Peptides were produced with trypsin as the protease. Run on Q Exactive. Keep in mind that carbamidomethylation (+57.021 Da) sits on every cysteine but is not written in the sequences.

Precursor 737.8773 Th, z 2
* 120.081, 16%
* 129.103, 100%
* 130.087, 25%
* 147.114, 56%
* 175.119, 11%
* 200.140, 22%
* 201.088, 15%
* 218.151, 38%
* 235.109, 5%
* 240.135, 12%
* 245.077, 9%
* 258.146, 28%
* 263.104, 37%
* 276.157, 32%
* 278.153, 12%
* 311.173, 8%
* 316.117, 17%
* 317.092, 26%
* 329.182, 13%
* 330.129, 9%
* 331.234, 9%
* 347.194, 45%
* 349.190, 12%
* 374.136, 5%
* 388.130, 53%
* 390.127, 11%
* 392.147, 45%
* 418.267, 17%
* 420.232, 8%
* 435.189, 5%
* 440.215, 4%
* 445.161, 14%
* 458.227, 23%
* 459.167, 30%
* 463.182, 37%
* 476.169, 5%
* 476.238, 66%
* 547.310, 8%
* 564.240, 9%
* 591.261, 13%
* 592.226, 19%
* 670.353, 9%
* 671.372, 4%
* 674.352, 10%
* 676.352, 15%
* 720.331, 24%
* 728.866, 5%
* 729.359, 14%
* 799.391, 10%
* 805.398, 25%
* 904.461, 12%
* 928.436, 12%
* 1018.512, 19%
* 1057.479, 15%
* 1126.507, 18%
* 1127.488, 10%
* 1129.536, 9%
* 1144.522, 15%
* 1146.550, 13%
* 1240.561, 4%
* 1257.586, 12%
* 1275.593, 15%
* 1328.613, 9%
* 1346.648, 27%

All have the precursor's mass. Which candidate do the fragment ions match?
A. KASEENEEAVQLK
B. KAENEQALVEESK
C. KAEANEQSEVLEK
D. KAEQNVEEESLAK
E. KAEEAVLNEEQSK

D, i.e. KAEQNVEEESLAK. b and y ions matched in the spectrum: 5 for A, 7 for B, 8 for C, 21 for D and 8 for E.

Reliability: confident
Explained peaks:
* 147.11 = y1
* 218.15 = y2
* 331.23 = y3
* 418.27 = y4
* 547.31 = y5
* 676.35 = y6
* 805.40 = y7
* 904.46 = y8
* 1018.51 = y9
* 1146.55 = y10
* 1275.59 = y11
* 1346.65 = y12
* 200.14 = b2
* 329.18 = b3
* 670.35 = b6
* 799.39 = b7
* 928.44 = b8
* 1057.48 = b9
* 1144.52 = b10
* 1257.59 = b11
* 1328.61 = b12
* 129.10 = y1-H2O
* 130.09 = y1-NH3
* 1129.54 = y10-NH3
* 311.17 = b3-H2O
* 440.22 = b4-NH3
* 1126.51 = b10-H2O
* 1127.49 = b10-NH3
* 564.24 = b10-NH3++
* 1240.56 = b11-NH3
* 728.87 = parent-H2O++
* 729.36 = parent-NH3++